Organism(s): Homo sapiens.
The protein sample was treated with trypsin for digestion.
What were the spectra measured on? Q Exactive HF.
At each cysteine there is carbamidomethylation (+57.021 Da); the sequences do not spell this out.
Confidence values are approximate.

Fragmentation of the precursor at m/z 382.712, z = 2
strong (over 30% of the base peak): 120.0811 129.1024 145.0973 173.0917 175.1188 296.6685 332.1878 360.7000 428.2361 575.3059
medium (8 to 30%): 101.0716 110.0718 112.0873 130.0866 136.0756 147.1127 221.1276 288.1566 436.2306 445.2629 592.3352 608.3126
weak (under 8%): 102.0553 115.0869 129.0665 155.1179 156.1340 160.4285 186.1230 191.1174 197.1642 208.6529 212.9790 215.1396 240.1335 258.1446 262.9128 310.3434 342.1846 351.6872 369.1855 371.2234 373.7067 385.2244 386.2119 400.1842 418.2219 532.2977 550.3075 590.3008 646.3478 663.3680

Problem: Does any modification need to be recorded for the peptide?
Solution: None.

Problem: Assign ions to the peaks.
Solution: 175.1188 y1, 445.2629 y4, 592.3352 y5, 296.6685 y5^2, 663.3680 y6, 332.1878 y6^2, 173.0917 b2, 590.3008 b6, 428.2361 y4-17, 575.3059 y5-17, 288.1566 y5-17^2, 646.3478 y6-17, 145.0973 a2, 373.7067 precursor-18^2, 418.2219 int(FGGR), 112.0873 imm. R-17, 120.0811 imm. F

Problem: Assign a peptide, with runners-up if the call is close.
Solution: TAFGGRR
Posterior probability: 90%
Alternative assignments: n/a

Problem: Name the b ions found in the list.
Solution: b2 and b6.

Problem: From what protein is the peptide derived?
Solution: Coagulation factor XIII A chain (F13A1, P00488), residues 7 to 13.